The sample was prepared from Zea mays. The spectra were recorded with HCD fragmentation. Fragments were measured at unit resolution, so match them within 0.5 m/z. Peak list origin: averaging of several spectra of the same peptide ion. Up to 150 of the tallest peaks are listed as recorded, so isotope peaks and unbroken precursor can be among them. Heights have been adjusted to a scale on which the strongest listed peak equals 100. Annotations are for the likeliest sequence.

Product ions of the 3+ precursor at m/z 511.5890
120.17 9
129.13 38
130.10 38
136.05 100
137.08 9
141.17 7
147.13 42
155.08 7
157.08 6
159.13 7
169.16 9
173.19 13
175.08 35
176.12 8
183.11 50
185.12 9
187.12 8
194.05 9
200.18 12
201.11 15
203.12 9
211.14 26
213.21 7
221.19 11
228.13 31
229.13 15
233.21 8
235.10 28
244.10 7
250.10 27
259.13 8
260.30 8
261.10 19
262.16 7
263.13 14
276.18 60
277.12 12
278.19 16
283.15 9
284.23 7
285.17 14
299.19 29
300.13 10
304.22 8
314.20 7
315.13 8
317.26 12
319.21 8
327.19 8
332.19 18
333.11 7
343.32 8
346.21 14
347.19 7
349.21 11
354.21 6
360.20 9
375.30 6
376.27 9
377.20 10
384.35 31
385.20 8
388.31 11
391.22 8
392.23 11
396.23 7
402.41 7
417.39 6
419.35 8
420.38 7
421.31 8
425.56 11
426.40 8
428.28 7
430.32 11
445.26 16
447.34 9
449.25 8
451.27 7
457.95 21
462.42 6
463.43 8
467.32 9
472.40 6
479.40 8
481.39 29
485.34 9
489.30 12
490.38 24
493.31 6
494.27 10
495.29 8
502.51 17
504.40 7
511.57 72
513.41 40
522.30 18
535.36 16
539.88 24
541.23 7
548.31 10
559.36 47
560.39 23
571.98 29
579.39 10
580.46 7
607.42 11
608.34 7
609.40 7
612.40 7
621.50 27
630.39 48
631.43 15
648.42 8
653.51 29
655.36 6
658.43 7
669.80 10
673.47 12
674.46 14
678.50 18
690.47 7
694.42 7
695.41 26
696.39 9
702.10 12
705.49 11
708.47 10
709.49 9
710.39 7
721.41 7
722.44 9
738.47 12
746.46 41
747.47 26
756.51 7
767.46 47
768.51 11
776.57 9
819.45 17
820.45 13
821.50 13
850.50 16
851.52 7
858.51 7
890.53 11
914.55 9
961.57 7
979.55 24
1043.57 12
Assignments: 147.13 y1 +K; 260.30 y2 +I; 317.26 y3 +G; 159.13 y3^2; 388.31 y4 +A; 559.36 y6 +GN; 630.39 y7 +A; 767.46 y8 +H; 384.35 y8^2; 914.55 y9 +M(ox); 457.95 y9^2; 1043.57 y10 +E; 522.30 y10^2; 571.98 y11^2 +V; 653.51 y12^2 +Y; 228.13 b2 +LN; 391.22 b3 +Y; 490.38 b4 +V; 129.13 y1-H2O; 299.19 y3-H2O; 485.34 y5-NH3; 211.14 b2-NH3; 200.18 a2; 136.05 Imm-Y; 560.39 y6+i; 631.43 y7+i; 768.51 y8+i
Ranking:
- LNYVEM(ox)HAGNAGIK | very strong
Modifications: oxidation on M6 | Cleavages seen: 11 of 13